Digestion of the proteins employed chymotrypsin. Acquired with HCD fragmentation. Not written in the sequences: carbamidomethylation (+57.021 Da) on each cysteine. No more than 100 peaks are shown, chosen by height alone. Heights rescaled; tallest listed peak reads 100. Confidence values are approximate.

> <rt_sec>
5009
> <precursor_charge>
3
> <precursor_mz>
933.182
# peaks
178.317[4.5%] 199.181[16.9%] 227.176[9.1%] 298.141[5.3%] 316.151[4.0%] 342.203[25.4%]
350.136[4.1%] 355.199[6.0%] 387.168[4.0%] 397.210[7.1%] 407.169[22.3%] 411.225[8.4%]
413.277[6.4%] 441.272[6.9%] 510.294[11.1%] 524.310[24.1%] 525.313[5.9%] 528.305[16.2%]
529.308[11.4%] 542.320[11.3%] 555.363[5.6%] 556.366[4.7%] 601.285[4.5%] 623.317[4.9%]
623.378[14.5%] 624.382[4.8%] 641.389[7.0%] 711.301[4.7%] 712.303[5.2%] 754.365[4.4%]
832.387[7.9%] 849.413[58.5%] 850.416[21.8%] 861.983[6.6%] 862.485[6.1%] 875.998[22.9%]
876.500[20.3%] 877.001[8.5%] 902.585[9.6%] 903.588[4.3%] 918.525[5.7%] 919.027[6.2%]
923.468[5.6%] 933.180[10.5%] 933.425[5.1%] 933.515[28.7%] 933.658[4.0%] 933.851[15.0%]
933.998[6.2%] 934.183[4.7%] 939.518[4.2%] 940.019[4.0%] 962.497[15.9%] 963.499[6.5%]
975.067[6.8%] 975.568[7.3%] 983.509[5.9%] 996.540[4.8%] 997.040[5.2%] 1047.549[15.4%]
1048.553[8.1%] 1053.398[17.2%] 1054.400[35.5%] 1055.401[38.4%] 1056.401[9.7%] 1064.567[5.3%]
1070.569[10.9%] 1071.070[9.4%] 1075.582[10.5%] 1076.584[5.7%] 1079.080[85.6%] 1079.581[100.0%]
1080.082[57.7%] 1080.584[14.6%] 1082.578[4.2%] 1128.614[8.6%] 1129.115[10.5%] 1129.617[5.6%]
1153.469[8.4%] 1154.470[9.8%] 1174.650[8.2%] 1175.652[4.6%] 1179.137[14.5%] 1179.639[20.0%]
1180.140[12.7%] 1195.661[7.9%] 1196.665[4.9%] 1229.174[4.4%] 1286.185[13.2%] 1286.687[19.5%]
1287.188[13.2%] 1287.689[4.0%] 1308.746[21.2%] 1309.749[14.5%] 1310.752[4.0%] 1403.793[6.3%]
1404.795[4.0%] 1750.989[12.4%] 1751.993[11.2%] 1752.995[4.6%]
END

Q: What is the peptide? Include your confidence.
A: IIN(deam)VTVPGHDPHITKVIIPEKSQNF
ID confidence: 99%

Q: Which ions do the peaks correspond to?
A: 199.18 (a2); 227.18 (b2); 298.14 (int. N(deam)VT-H2O); 316.15 (int. N(deam)VT); 342.20 (b3); 355.20 (int. PEK); 407.17 (int. PGHD); 413.28 (a4); 441.27 (b4); 524.31 (b5-H2O); 525.31 (b5-H2O M+1); 542.32 (b5); 623.32 (y5); 623.38 (b6-H2O); 624.38 (b6-H2O M+1); 641.39 (b6); 832.39 (y7-NH3); 849.41 (y7); 850.42 (y7 M+1); 861.98 (b16++); 862.49 (b16++ M+1); 876.00 (y15++); 876.50 (y15++ M+1); 877.00 (y15++ M+2); 918.53 (b17++); 919.03 (b17++ M+1); 933.18 (parent+++); 933.52 (parent+++ M+1); 933.85 (parent+++ M+2); 934.18 (parent+++ M+3); 962.50 (y8); 963.50 (y8 M+1); 975.07 (b18++); 975.57 (b18++ M+1); 1047.55 (b10); 1048.55 (b10 M+1); 1070.57 (y19-NH3++); 1071.07 (y19-NH3++ M+1); 1075.58 (y9); 1076.58 (y9 M+1); 1079.08 (y19++); 1079.58 (y19++ M+1); 1080.08 (y19++ M+2); 1080.58 (y19++ M+3); 1128.61 (y20++); 1129.12 (y20++ M+1); 1129.62 (y20++ M+2); 1174.65 (y10); 1175.65 (y10 M+1); 1179.14 (y21++); 1179.64 (y21++ M+1); 1180.14 (y21++ M+2); 1286.19 (y23++); 1286.69 (y23++ M+1); 1287.19 (y23++ M+2); 1287.69 (y23++ M+3); 1403.79 (y12); 1404.80 (y12 M+1); 1750.99 (y15); 1751.99 (y15 M+1); 1753.00 (y15 M+2)

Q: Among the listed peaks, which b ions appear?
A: b2, b3, b4, b5, b6, b10, b16, b17 and b18.